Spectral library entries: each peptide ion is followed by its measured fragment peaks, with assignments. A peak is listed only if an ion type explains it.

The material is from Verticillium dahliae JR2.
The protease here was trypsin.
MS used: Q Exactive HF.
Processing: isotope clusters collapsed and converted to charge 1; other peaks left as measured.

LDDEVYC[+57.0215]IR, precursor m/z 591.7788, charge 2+
pic 86.097 intensité 100.0 Imm-L/I
pic 611.297 intensité 88.6 y(4)+
pic 954.438 intensité 68.0 y(7)+
pic 710.366 intensité 54.7 y(5)+
pic 201.124 intensité 41.7 a(2)+
pic 1069.458 intensité 39.1 y(8)+
pic 229.118 intensité 38.3 b(2)+
pic 344.145 intensité 28.3 b(3)+
pic 136.076 intensité 26.9 Imm-Y
pic 839.410 intensité 25.0 y(6)+
pic 245.076 intensité 23.1 internal DE
pic 175.121 intensité 22.7 y(1)+
pic 360.106 intensité 17.5 internal DDE
pic 473.187 intensité 11.0 b(4)+
pic 288.202 intensité 4.8 y(2)+
pic 431.206 intensité 4.5 y(3)-NH3+
pic 231.062 intensité 4.2 internal DD
pic 84.045 intensité 3.9 Imm-E-H2O
pic 1051.434 intensité 3.5 y(8)-H2O+
pic 445.192 intensité 3.4 a(4)+
pic 455.178 intensité 3.3 b(4)-H2O+
pic 217.081 intensité 3.2 internal DE-CO
Conf.: firm, 99%

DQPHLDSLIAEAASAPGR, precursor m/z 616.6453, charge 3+
pic 558.299 intensité 100.0 y(6)+
pic 487.263 intensité 96.8 y(5)+
pic 906.431 intensité 72.7 b(8)+
pic 629.336 intensité 62.0 y(7)+
pic 888.419 intensité 49.5 b(8)-H2O+
pic 329.193 intensité 42.7 y(3)+
pic 829.417 intensité 38.6 y(9)+
pic 400.230 intensité 36.1 y(4)+
pic 758.377 intensité 34.4 y(8)+
pic 201.087 intensité 32.8 internal AE
pic 1090.549 intensité 31.3 b(10)+
pic 1019.515 intensité 30.2 b(9)+
pic 312.167 intensité 25.3 y(3)-NH3+
pic 793.348 intensité 20.1 b(7)+
pic 159.076 intensité 19.7 internal AS
pic 131.082 intensité 16.7 internal AS-CO
pic 175.119 intensité 12.4 y(1)+
pic 141.066 intensité 11.6 internal AS-H2O
pic 510.260 intensité 11.4 b(9)++
pic 173.092 intensité 11.2 internal AE-CO
pic 272.124 intensité 11.1 internal AEA
pic 212.102 intensité 9.9 internal AAS-H2O
pic 230.114 intensité 7.7 internal AAS
pic 706.313 intensité 7.4 b(6)+
pic 775.331 intensité 7.3 b(7)-H2O+
pic 991.512 intensité 5.6 a(9)+
pic 591.285 intensité 4.8 b(5)+
pic 1073.529 intensité 4.4 b(10)-NH3+
pic 244.092 intensité 4.3 b(2)+
pic 201.122 intensité 4.2 internal SL
pic 740.373 intensité 4.1 y(8)-H2O+
pic 235.118 intensité 4.0 internal PH
pic 878.431 intensité 4.0 a(8)+
pic 610.298 intensité 3.9 b(11)++
Conf.: firm, 99%

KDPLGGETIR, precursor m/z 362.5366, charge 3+
pic 86.097 intensité 100.0 Imm-L/I
pic 389.251 intensité 55.4 y(3)+
pic 175.119 intensité 40.7 y(1)+
pic 341.182 intensité 34.2 b(3)+
pic 102.055 intensité 34.0 Imm-E
pic 84.081 intensité 31.4 Imm-K-NH3
pic 632.338 intensité 23.3 y(6)+
pic 288.203 intensité 17.9 y(2)+
pic 84.045 intensité 17.2 Imm-E-H2O
pic 244.128 intensité 17.1 b(2)+
pic 226.119 intensité 13.4 b(2)-H2O+
pic 228.135 intensité 13.4 internal LGG
pic 500.284 intensité 12.3 y(4)-H2O+
pic 614.329 intensité 11.0 y(6)-H2O+
pic 575.318 intensité 10.9 y(5)+
pic 518.292 intensité 8.7 y(4)+
pic 268.165 intensité 7.6 internal PLG
pic 279.159 intensité 7.6 y(5)-H2O++
pic 158.093 intensité 7.0 y(1)-NH3+
pic 454.264 intensité 6.8 b(4)+
Conf.: firm, 99%

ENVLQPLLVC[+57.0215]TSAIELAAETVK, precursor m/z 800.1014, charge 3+
pic 860.473 intensité 100.0 y(8)+
pic 343.161 intensité 72.3 b(3)+
pic 973.557 intensité 72.0 y(9)+
pic 731.431 intensité 69.7 y(7)+
pic 618.346 intensité 62.2 y(6)+
pic 325.151 intensité 52.7 b(3)-H2O+
pic 547.310 intensité 50.7 y(5)+
pic 584.306 intensité 49.0 b(5)+
pic 244.094 intensité 46.9 b(2)+
pic 1392.705 intensité 45.5 y(13)+
pic 1131.624 intensité 45.1 y(11)+
pic 1044.594 intensité 42.2 y(10)+
pic 1232.672 intensité 38.2 y(12)+
pic 324.228 intensité 35.6 internal PLL
pic 438.233 intensité 33.4 b(4)-H2O+
pic 476.273 intensité 29.8 y(4)+
pic 1006.594 intensité 28.6 b(9)+
pic 456.244 intensité 26.3 b(4)+
pic 423.297 intensité 24.7 internal PLLV
pic 794.445 intensité 24.0 b(7)+
pic 211.144 intensité 23.7 internal PL
pic 907.527 intensité 23.2 b(8)+
pic 347.229 intensité 22.7 y(3)+
pic 1491.764 intensité 18.6 y(14)+
pic 226.083 intensité 17.1 b(2)-H2O+
pic 242.150 intensité 14.6 internal LQ
pic 183.150 intensité 13.0 internal PL-CO
pic 907.999 intensité 11.0 y(17)++
pic 566.294 intensité 10.9 b(5)-H2O+
pic 246.182 intensité 10.4 y(2)+
pic 243.134 intensité 10.3 internal IE
pic 890.499 intensité 9.1 b(8)-NH3+
pic 583.329 intensité 7.4 internal PLLVC[+57.0215]
pic 777.421 intensité 7.3 b(7)-NH3+
pic 341.220 intensité 7.3 internal VLQ
pic 458.264 intensité 7.3 y(4)-H2O+
pic 262.085 intensité 6.9 internal C[+57.0215]T
pic 185.164 intensité 6.7 internal VL-CO
pic 213.160 intensité 6.6 internal VL
pic 215.139 intensité 6.6 internal IE-CO
pic 455.264 intensité 6.5 internal NVLQ
Conf.: firm, 99%

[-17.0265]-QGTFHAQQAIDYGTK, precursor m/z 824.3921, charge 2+
pic 1647.775 intensité 100.0 parent+
pic 468.245 intensité 79.2 y(4)+
pic 554.236 intensité 65.8 b(5)+
pic 526.241 intensité 52.5 a(5)+
pic 1180.536 intensité 44.9 b(11)+
pic 1094.546 intensité 43.9 y(10)+
pic 952.428 intensité 37.8 b(9)+
pic 305.182 intensité 35.1 y(3)+
pic 625.273 intensité 32.4 b(6)+
pic 583.272 intensité 29.7 y(5)+
pic 753.330 intensité 27.4 b(7)+
pic 881.391 intensité 24.4 b(8)+
pic 1231.607 intensité 24.3 y(11)+
pic 1065.509 intensité 20.6 b(10)+
pic 147.113 intensité 20.4 y(1)+
pic 248.160 intensité 18.4 y(2)+
pic 1006.492 intensité 17.5 y(9)-NH3+
pic 767.393 intensité 17.0 y(7)+
pic 1023.513 intensité 16.8 y(9)+
pic 129.102 intensité 15.6 y(1)-H2O+
pic 120.081 intensité 13.6 Imm-F
pic 136.076 intensité 13.0 Imm-Y
pic 696.354 intensité 10.7 y(6)+
pic 130.086 intensité 10.3 y(1)-NH3+
pic 895.452 intensité 9.9 y(8)+
pic 209.103 intensité 8.2 internal HA
pic 1400.611 intensité 6.5 b(13)+
pic 230.150 intensité 6.4 y(2)-H2O+
pic 878.428 intensité 6.0 y(8)-NH3+
pic 450.236 intensité 5.9 y(4)-H2O+
pic 815.387 intensité 5.7 parent-H2O++
pic 597.282 intensité 5.6 a(6)+
pic 1378.673 intensité 4.4 y(12)+
pic 935.403 intensité 3.8 b(9)-NH3+
pic 287.170 intensité 3.6 y(3)-H2O+
pic 1343.605 intensité 3.4 b(12)+
pic 1163.521 intensité 3.4 b(11)-NH3+
pic 725.339 intensité 3.1 a(7)+
pic 251.102 intensité 3.0 internal DY-CO
pic 285.134 intensité 2.9 internal FH
pic 257.139 intensité 2.5 internal FH-CO
pic 328.160 intensité 2.4 internal AQQ
pic 300.154 intensité 2.3 internal AID
pic 437.169 intensité 2.3 internal DYGT
pic 399.199 intensité 2.2 internal AQQA
pic 337.162 intensité 2.1 internal HAQ
pic 279.098 intensité 1.5 internal DY
pic 1037.512 intensité 1.4 a(10)+
pic 565.262 intensité 1.4 y(5)-H2O+
pic 1315.609 intensité 1.3 a(12)+
pic 221.091 intensité 1.3 internal YG
pic 1076.540 intensité 1.3 y(10)-H2O+
Conf.: firm, 99%

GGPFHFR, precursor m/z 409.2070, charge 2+
pic 703.367 intensité 100.0 y(5)+
pic 459.247 intensité 93.4 y(3)+
pic 606.315 intensité 66.5 y(4)+
pic 817.412 intensité 60.4 parent+
pic 322.188 intensité 35.9 y(2)+
pic 760.388 intensité 32.1 y(6)+
pic 217.134 intensité 31.5 internal PF-CO
pic 175.119 intensité 25.8 y(1)+
pic 212.103 intensité 18.0 b(3)+
pic 120.081 intensité 15.8 Imm-F
pic 245.128 intensité 7.5 internal PF
pic 155.081 intensité 7.5 internal GP
pic 127.087 intensité 5.7 internal GP-CO
pic 303.661 intensité 5.0 y(4)++
pic 442.219 intensité 3.0 y(3)-NH3+
pic 285.135 intensité 2.7 internal FH
pic 115.050 intensité 2.6 b(2)+
pic 589.288 intensité 2.2 y(4)-NH3+
pic 305.162 intensité 2.1 y(2)-NH3+
Conf.: firm, 99%